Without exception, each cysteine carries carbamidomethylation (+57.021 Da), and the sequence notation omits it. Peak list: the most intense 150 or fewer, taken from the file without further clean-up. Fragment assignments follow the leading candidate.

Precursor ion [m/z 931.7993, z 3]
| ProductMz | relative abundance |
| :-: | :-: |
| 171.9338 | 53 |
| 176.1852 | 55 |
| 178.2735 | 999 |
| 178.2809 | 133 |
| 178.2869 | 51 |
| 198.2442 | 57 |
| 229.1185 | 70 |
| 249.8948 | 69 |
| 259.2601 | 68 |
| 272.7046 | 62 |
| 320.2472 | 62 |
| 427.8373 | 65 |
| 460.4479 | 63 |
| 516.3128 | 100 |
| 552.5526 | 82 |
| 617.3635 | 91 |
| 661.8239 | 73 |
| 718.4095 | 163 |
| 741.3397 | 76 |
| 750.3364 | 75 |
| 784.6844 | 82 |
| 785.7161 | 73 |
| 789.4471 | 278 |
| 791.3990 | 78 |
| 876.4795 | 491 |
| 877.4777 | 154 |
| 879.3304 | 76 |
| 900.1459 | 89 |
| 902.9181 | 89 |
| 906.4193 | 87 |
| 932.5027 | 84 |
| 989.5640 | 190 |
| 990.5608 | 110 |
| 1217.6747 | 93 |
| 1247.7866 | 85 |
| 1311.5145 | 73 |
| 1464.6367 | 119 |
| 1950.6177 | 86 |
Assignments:
- y4+, 516.3128
- y5+, 617.3635
- y6+, 718.4095
- y7+, 789.4471
- y8+, 876.4795
- y9+, 989.5640
- y11+, 1217.6747
- b8+, 906.4193
- y8+ M+1, 877.4777
- y9+ M+1, 990.5608
Match: GIYNDETLNENAEIDLLSATTQQIK, 90%
Chemical formula: C119H193N31O46; Monoisotopic mass: 2792.3716 Da; Error: +1.6 ppm; Explained intensity: 37%; Bond coverage: 8 of 24; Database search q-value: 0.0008; Species: Saccharomyces cerevisiae; Neutral mass: 2792.376 Da; Order not fixed by the main ion series: G1-L8, N9-I14, D15-L16, Q22-K25

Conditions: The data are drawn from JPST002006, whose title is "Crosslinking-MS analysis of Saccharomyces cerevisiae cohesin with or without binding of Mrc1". Organism: Saccharomyces cerevisiae. Sample conditions: material: purified proteins (cohesin, Tof1-Csm3, Chl1); treatment: with Mrc1; extract: size exclusion chromatography crosslink enrichment; fraction: SEC fraction 7. Peptides were produced with trypsin as the protease. Analysis was carried out on Orbitrap Fusion Lumos.